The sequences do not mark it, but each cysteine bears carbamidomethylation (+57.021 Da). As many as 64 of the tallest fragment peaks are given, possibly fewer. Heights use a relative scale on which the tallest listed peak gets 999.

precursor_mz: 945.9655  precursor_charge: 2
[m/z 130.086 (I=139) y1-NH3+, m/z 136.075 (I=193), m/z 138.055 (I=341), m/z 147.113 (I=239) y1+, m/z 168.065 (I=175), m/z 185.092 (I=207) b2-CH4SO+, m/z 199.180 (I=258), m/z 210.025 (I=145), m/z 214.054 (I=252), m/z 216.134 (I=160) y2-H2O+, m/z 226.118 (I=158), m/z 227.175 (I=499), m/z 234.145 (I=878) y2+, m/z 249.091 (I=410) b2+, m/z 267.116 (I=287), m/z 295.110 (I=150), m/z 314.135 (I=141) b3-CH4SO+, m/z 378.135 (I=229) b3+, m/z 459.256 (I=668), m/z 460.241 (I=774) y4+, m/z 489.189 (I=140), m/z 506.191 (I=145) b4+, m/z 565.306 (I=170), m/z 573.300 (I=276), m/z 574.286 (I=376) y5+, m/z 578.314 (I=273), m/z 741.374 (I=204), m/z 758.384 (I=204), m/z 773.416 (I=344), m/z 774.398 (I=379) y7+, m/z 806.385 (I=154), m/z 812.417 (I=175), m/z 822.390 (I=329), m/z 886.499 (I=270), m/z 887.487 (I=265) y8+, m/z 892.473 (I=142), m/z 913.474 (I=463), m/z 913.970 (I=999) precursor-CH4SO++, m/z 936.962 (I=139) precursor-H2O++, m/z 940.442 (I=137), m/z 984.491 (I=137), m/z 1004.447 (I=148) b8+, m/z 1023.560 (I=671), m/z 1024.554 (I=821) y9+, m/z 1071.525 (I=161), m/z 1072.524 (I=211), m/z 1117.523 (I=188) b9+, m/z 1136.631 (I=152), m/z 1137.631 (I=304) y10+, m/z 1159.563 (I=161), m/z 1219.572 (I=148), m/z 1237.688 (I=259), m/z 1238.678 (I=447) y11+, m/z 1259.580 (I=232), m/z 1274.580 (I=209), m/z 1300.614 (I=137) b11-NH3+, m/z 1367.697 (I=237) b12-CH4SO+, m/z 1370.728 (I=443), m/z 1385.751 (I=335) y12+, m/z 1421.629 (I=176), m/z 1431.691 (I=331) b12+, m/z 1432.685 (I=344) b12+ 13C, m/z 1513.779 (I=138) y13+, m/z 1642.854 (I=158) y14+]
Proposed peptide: TM(+15.99)EQFTIHLTVNPQ(+0.98)SK
How sure: 60%
Alternatives: TM(+15.99)EQFTIHLTVN(+0.98)PQSK (30%)
The peaks do not settle the modification site.
Source protein: Inter-alpha-trypsin inhibitor heavy chain H1 (ITIH1, P19827); Species: Homo sapiens; Neutral mass: 1889.916 Da

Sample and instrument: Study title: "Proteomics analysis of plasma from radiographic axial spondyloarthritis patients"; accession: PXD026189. This sample is of Homo sapiens origin. Enzyme used for proteolysis: trypsin. What were the spectra measured on? Q Exactive HF.